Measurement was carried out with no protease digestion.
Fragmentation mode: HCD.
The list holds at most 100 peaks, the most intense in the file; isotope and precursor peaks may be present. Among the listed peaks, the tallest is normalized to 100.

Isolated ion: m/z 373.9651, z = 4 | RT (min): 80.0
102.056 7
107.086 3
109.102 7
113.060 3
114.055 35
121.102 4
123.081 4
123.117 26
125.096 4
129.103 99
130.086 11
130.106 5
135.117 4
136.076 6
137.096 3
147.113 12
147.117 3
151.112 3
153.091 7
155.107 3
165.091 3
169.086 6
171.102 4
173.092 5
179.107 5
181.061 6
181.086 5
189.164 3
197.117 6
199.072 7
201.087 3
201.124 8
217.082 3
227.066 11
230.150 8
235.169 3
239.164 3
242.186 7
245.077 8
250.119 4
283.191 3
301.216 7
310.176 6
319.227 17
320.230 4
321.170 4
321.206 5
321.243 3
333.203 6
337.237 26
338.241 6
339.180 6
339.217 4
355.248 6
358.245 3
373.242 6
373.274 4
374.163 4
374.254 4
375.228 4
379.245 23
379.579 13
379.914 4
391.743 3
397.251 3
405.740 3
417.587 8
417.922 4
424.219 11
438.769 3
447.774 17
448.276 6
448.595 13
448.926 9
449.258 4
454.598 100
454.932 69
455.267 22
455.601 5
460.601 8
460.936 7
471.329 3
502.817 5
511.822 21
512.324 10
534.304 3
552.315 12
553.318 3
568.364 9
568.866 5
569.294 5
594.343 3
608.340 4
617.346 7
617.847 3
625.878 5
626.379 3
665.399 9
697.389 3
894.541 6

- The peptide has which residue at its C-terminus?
  Lysine, symbol K.

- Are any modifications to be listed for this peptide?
  Yes. Modification(s): acetylation on the N-terminus.

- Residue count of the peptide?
  A total of 12 residues.

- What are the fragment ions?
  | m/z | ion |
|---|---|
| 102.056 | E immonium |
| 114.055 | b1 |
| 129.103 | y1-H2O |
| 130.086 | y1-NH3 |
| 130.106 | y1-H2O isotope |
| 136.076 | Y immonium |
| 147.113 | y1 |
| 310.176 | y2 |
| 333.203 | y5++ |
| 358.245 | int. KTK |
| 379.245 | y9+++ |
| 379.579 | y9+++ isotope |
| 379.914 | y9+++ 2nd isotope |
| 397.251 | y6++ |
| 417.587 | y10+++ |
| 417.922 | y10+++ isotope |
| 424.219 | y3 |
| 438.769 | y7-H2O++ |
| 447.774 | y7++ |
| 448.276 | y7++ isotope |
| 460.601 | y11+++ |
| 460.936 | y11+++ isotope |
| 471.329 | int. IKTK |
| 502.817 | y8-H2O++ |
| 511.822 | y8++ |
| 512.324 | y8++ isotope |
| 534.304 | y4-H2O |
| 552.315 | y4 |
| 553.318 | y4 isotope |
| 568.364 | y9++ |
| 568.866 | y9++ isotope |
| 625.878 | y10++ |
| 626.379 | y10++ isotope |
| 665.399 | y5 |
| 894.541 | y7 |

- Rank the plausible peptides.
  {"[+42.0106]-AEDIKTKIKNYK": 0.99}

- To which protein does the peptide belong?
  Cytochrome c oxidase subunit 6B1 (Cox6b1, P56391), residues 2 to 13.

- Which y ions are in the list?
  y1, y2, y3, y4, y5, y6, y7, y8, y9, y10 and y11.

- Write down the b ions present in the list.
  b1.